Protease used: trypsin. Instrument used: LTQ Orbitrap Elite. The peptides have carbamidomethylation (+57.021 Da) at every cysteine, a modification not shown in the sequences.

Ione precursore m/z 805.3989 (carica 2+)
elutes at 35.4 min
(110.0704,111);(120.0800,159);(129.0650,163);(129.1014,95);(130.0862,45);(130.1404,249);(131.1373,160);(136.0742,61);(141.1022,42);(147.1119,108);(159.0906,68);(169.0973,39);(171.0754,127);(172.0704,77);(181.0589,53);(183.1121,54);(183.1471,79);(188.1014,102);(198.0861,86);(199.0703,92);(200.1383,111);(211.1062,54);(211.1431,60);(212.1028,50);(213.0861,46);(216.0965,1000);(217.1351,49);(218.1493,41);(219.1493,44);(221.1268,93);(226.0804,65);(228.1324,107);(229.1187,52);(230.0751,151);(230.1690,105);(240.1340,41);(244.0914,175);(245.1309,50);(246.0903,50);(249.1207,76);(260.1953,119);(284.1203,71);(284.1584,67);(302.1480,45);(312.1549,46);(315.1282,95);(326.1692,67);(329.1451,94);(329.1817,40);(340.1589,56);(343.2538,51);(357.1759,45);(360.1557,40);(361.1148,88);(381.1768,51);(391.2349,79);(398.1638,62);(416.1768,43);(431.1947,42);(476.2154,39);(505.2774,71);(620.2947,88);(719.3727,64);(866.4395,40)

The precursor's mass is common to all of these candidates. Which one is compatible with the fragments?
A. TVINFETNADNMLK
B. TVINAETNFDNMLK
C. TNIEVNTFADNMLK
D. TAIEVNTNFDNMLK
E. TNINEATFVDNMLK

The answer is E, TNINEATFVDNMLK.

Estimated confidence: 0.99
Annotation: 147.1119: y1 | 260.1953: y2 | 391.2349: y3 | 505.2774: y4 | 719.3727: y6 | 866.4395: y7 | 216.0965: b2 | 329.1817: b3 | 129.1014: y1-18 | 130.0862: y1-17 | 198.0861: b2-18 | 199.0703: b2-17 | 312.1549: b3-17 | 188.1014: a2 | 315.1282: int(NEA) | 329.1451: int(VDN) | 357.1759: int(INE) | 361.1148: int(DNM) | 416.1768: int(NEAT) | 120.0800: F immonium